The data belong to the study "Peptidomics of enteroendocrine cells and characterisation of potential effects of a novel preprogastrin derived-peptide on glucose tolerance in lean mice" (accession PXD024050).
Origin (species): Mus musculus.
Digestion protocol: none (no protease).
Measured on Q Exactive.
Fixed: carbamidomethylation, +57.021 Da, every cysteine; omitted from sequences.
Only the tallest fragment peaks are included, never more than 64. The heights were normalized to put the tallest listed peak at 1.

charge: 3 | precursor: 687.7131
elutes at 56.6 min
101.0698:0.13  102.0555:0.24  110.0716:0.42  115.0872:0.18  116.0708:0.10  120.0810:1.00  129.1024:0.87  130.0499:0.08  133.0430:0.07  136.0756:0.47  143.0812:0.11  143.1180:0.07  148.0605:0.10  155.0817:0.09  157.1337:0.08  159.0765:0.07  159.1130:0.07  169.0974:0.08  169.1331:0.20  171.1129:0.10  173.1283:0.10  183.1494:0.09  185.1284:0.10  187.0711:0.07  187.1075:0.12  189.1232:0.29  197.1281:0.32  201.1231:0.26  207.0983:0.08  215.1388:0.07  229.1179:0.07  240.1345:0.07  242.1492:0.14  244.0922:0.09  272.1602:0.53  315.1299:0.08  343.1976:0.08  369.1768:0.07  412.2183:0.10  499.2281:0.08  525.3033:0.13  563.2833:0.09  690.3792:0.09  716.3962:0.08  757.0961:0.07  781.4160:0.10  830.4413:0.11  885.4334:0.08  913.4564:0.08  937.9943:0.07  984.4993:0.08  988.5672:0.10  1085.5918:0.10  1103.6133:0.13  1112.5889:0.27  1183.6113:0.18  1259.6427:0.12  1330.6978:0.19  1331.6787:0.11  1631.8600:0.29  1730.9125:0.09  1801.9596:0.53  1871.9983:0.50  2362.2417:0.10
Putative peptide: AAVTSLFAKVKVDEVGGEALG
Confidence: strong, 90%
Close rivals: -
Chemical formula: C92H153N23O30; Calculated monoisotopic mass: 2060.1154 Da; Cleavages seen: 7 of 20; Protein match: Hemoglobin fetal subunit beta (P02081); Position in protein: 8-28; Species: Bos taurus
Assigned peaks: 120.0810 [immonium F]; 1801.9596 [b18]; 272.1602 [internal AVT]; 189.1232 [y2]; 102.0555 [immonium E]; 115.0872 [a2]; 242.1492 [b3]; 525.3033 [b6-H2O]; 143.0812 [b2]; 171.1129 [y2-H2O]; 988.5672 [b10]; 412.2183 [b5-H2O]; 690.3792 [b7]; 244.0922 [internal GGE]; 343.1976 [b4]; 315.1299 [internal GGEA]